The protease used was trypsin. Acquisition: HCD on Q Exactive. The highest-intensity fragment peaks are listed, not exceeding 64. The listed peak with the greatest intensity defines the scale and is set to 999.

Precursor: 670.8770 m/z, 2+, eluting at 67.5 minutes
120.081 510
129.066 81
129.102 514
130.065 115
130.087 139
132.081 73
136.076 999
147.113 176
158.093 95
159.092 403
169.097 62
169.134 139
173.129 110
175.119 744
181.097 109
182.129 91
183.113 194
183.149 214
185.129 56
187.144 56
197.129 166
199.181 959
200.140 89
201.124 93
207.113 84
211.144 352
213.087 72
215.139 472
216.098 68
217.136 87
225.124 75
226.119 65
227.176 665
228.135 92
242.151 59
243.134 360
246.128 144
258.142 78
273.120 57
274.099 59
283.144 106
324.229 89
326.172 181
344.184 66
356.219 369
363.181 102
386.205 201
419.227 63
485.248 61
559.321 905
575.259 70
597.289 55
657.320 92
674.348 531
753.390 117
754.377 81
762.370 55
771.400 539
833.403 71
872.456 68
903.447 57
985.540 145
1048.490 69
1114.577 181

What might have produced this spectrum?
IIEITPN(deam)GVIDR (near certain)

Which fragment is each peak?
y1	175.119
y5	559.321
y6	674.348
y7	771.400
y7++	386.205
y8	872.456
y9	985.540
y10	1114.577
b2	227.176
b3	356.219
y1-NH3	158.093
y2-NH3	273.120
y6-NH3	657.320
y7-H2O	753.390
y7-NH3	754.377
a2	199.181
int IT-CO	187.144
int IT-H2O	197.129
int PN(deam)	213.087
int IT	215.139
int IE-H2O	225.124
int IE	243.134
int EIT-H2O	326.172
int EIT	344.184
int PN(deam)GVID	597.289